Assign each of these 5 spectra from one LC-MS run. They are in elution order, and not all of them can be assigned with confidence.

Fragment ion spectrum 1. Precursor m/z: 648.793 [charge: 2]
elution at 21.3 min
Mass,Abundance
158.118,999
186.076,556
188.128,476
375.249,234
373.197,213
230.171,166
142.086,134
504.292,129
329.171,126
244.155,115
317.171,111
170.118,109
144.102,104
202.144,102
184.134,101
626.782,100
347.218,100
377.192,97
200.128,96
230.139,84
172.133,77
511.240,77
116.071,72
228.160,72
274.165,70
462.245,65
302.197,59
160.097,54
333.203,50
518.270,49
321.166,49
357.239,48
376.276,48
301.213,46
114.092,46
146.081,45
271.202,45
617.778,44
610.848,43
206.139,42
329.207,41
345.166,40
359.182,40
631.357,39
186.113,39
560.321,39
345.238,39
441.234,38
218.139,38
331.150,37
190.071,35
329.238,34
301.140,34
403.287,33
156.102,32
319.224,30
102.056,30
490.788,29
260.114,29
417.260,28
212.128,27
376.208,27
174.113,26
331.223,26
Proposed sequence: none found

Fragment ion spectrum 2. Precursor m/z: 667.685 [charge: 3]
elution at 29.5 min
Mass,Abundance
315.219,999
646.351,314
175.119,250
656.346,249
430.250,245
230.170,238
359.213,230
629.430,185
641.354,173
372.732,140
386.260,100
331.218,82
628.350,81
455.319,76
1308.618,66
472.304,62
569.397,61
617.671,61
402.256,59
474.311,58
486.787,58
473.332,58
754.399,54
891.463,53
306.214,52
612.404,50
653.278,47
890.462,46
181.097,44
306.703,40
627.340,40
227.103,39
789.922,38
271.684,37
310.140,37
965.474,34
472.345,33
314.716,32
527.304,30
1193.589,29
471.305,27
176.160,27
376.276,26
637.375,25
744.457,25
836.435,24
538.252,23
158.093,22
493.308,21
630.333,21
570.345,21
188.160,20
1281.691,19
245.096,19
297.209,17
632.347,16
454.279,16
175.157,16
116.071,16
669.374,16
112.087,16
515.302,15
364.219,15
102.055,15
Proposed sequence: [+229.1629]-EAPEPM[+15.9949]ELDDPK[+229.1629]R
Match confidence: almost certain
Calculated mass: 2000.0290 Da
Source protein: Signal transducer and activator of transcription 1 (Stat1, P42225)
Protein's organism: Mus musculus
Peak labels: 102.055 Imm-E | 112.087 Imm-R-17 | 158.093 y1-17 | 175.119 y1 | 227.103 internal PE | 230.170 whole tag | 245.096 internal PM[+15.9949] | 306.703 y3-17(2+) | 315.219 y3(2+) | 331.218 a1 | 359.213 b1 | 364.219 y4-17(2+) | 372.732 y4(2+) | 402.256 a2 | 430.250 b2 | 455.319 internal PK[+229.1629] | 486.787 y6(2+) | 527.304 b3 | 570.345 internal DPK[+229.1629] | 612.404 y3-17 | 628.350 a4 | 629.430 y3 | 646.351 precursor-64(3+) | 656.346 b4 | 744.457 y4 | 836.435 b6-64 | 965.474 b7-64 | 1193.589 b9-64 | 1308.618 b10-64

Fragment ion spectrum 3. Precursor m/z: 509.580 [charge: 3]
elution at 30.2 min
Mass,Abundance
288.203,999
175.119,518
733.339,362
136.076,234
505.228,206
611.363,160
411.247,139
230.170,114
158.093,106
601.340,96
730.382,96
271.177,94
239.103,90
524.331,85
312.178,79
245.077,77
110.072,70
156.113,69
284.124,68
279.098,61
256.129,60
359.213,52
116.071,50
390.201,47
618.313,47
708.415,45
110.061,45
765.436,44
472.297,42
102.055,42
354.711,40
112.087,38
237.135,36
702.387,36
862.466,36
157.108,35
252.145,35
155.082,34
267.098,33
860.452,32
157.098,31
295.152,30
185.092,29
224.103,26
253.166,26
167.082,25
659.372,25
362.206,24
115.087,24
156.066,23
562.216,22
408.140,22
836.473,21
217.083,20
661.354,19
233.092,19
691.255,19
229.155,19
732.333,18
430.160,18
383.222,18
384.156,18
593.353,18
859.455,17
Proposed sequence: no peptide assigned

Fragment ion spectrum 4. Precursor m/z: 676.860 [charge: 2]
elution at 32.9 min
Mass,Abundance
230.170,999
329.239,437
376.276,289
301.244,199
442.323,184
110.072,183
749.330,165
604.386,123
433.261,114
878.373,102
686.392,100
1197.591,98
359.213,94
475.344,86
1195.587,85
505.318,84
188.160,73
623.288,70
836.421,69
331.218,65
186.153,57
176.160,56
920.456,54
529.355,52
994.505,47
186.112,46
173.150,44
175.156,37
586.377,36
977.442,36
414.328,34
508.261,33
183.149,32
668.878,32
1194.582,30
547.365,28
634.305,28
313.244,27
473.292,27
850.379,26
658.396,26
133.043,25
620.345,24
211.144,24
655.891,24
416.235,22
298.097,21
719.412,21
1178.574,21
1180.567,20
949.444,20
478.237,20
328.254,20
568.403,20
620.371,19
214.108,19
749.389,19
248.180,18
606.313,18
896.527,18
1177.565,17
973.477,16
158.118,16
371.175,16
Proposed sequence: [+229.1629]-EEM[+15.9949]NEVK[+229.1629]
Match confidence: about even
Peak labels: 230.170 whole tag | 331.218 a1 | 359.213 b1 | 376.276 y1 | 475.344 y2 | 586.377 y3-18 | 604.386 y3 | 749.330 b4 | 850.379 a5 | 878.373 b5 | 949.444 a6 | 977.442 b6 | 994.505 y6

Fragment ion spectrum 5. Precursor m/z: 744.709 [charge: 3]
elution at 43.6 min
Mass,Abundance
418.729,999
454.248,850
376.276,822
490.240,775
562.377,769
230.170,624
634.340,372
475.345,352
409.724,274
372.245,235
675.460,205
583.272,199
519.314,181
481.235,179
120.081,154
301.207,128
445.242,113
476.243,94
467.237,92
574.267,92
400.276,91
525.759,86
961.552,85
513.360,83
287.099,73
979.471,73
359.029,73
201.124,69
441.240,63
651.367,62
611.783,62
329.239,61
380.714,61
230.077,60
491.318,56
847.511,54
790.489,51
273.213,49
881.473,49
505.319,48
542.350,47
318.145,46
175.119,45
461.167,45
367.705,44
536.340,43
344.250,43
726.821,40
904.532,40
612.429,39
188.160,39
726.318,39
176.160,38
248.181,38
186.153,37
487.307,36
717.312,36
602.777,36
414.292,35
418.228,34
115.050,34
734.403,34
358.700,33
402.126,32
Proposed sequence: no reliable match

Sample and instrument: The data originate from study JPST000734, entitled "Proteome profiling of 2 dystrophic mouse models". Derived from Mus musculus. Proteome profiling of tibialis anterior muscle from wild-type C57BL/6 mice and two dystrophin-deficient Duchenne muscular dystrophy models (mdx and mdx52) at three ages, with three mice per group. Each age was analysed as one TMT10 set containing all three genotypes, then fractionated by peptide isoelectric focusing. Experimental condition: strain: C57BL/6 background; material: tibialis anterior muscle; health: mixed: healthy and Duchenne muscular dystrophy models; multiplexed genotypes: wild type, mdx, mdx52 (3 mice each); fraction: IEF fraction 28. The proteins had been digested by trypsin. The mass spectrometer used was Q Exactive, with HCD as the fragmentation method.